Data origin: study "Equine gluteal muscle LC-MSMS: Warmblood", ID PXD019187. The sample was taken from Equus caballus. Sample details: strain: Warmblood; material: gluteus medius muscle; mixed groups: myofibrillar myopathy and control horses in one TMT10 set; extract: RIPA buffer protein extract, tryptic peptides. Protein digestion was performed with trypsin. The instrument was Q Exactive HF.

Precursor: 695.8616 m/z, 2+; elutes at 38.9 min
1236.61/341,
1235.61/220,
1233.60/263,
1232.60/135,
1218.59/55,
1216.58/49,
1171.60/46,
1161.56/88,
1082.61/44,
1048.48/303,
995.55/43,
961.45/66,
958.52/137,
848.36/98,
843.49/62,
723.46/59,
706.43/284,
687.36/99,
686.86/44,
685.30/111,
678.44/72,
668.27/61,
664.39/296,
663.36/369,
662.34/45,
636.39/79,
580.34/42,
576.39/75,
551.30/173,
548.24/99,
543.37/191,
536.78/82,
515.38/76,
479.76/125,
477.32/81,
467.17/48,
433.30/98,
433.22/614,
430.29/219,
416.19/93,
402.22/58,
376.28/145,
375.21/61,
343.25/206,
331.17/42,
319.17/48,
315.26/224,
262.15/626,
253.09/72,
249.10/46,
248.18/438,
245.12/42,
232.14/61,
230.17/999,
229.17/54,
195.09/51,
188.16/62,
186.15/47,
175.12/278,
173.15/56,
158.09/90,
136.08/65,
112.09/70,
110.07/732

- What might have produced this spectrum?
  {"(+229.16)-ISLYHDNSGR": "99%"}

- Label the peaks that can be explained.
  230.17 tag ion, 110.07 immonium H, 433.22 y4, 1048.48 y9, 706.43 b4, 175.12 y1, 315.26 a1, 430.29 b2, 343.25 b1, 543.37 b3, 958.52 b6, 479.76 b6++, 685.30 y6, 687.36 prec-NH3++, 548.24 y5, 848.36 y7, 416.19 y4-NH3, 158.09 y1-NH3, 536.78 b7++, 515.38 a3, 253.09 internal HD, 678.44 a4, 112.09 immonium R-NH3, 961.45 y8, 136.08 immonium Y, 843.49 b5, 232.14 y2, 668.27 y6-NH3, 319.17 y3, 686.86 prec-H2O++

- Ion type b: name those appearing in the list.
  b1, b2, b3, b4, b5, b6 and b7.

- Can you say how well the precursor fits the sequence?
  The theoretical m/z is 695.8675, which gives an error of -8.4 ppm.

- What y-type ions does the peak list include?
  y1, y2, y3, y4, y5, y6, y7, y8 and y9.